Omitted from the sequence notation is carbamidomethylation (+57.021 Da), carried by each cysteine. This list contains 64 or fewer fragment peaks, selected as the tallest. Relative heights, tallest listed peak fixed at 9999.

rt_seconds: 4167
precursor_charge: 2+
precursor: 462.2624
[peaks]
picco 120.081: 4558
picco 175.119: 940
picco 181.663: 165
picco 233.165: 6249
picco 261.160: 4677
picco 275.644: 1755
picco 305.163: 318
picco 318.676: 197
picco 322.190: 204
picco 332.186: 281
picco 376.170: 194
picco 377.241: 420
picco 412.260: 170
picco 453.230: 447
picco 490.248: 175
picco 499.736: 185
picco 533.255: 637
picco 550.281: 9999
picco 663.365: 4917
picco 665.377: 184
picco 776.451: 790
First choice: FLLPMFR (very strong)
Molecular formula: C46H70N10O8S
Theoretical neutral mass: 922.5099 Da
Precursor error: +0.4 ppm
Matched intensity: 96%
Cleavages seen: 6 of 6
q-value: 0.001
Taxon: Homo sapiens
Peptide ends: one end was not made by the enzyme
Order not fixed by the main ion series: none
Fragment assignments:
120.08 → imm(F)
175.12 → y1
233.17 → a2
261.16 → b2
275.64 → y4 2+
305.16 → y2-NH3
322.19 → y2
332.19 → y5 2+
376.17 → int. PMF
453.23 → y3
533.26 → y4-NH3
550.28 → y4
663.37 → y5
776.45 → y6

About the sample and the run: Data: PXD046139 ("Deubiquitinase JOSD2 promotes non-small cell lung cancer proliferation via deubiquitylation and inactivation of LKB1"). The specimen is from Homo sapiens. Recorded for this sample: material: cell lysate affinity pull-down. The digestion used trypsin. Acquired on Q Exactive Plus with HCD.